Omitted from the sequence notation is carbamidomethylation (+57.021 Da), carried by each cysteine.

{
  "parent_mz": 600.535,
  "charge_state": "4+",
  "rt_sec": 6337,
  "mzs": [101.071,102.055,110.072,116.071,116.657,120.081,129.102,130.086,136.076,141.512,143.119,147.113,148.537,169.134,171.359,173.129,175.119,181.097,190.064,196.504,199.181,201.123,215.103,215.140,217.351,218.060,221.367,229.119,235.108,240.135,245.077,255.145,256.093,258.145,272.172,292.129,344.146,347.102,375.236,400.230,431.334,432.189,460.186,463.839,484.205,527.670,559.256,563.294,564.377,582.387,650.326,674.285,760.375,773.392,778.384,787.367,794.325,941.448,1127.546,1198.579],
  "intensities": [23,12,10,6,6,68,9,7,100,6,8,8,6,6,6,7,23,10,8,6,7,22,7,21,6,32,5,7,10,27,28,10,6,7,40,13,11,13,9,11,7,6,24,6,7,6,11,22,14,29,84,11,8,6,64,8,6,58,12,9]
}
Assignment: GCELVDLADEVASVYQSYQPR [high, 99%]
Cleavages seen: 15 of 20; Taxon: Homo sapiens; Precursor neutral mass: 2398.111 Da; Order not shown by the fragments: G1-C2, A8-V11, S13-V14
Ions assigned: imm(Q) 101.071; imm(E) 102.055; imm(Y) 136.076; y1 175.119; a2 190.064; int(DL-CO) 201.123; int(VD) 215.103; b2 218.060; int(DL) 229.119; int(VAS-H2O) 240.135; int(DE) 245.077; y2-NH3 255.145; int(VAS) 258.145; y2 272.172; int(YQ) 292.129; int(DEV) 344.146; b3 347.102; y3 400.230; a4 432.189; b4 460.186; b5 559.256; y4 563.294; y5 650.326; b6 674.285; y6-H2O 760.375; y6 778.384; b7 787.367; y7 941.448; y9 1127.546; y10 1198.579

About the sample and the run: This one is from Homo sapiens. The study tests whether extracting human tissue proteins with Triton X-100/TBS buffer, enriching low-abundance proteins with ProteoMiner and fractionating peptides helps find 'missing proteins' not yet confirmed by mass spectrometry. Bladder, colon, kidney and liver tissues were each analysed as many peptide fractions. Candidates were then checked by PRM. Experimental condition: material: kidney tissue; method: LC-MS/MS, Q Exactive HF. Digestion enzyme: trypsin. Ions fragmented via HCD.